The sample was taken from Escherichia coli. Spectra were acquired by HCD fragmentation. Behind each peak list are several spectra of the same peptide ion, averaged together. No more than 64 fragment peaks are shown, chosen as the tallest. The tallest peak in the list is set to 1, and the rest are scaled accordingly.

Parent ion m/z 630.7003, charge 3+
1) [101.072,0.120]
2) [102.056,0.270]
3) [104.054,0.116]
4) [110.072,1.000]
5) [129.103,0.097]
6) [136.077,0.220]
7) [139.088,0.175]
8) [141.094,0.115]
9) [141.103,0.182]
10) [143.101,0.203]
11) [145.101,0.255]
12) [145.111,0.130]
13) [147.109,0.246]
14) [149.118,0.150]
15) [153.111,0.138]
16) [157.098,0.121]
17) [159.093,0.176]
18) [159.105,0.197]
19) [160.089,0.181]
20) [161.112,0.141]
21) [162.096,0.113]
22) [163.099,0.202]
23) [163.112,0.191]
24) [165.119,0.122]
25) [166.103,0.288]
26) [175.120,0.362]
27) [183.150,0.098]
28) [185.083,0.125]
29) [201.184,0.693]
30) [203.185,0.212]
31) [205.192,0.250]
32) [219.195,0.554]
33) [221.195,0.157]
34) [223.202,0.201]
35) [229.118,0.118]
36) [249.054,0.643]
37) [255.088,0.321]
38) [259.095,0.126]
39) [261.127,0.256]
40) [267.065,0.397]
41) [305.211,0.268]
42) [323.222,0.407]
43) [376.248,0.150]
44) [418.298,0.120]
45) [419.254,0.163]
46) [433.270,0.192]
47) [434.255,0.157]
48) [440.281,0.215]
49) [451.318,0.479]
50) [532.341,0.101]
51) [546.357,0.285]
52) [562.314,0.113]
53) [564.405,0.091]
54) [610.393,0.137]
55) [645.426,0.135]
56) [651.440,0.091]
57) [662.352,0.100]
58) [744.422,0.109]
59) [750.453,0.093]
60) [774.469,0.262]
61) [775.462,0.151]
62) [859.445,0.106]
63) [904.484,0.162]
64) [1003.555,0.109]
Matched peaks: 175.120 y(1), 662.352 y(5), 904.484 y(7), 1003.555 y(8), 376.248 b(1), 433.270 b(2), 546.357 b(3), 645.426 b(4), 774.469 b(5), 102.056 imm E, 110.072 imm H, 305.211 cleaved tag, 775.462 b(5) isotope
Call: [+304.2054]-AGLVELVEINHVHR (0.99)
PTMs: an iTRAQ 8-plex tag on the N-terminus
Explained intensity: 25%
Bond coverage: 9 of 13
Source protein: Spermidine N(1)-acetyltransferase (speG, P0A951)
Taxon: Escherichia coli
Order not fixed by the main ion series: E8-I9, N10-H13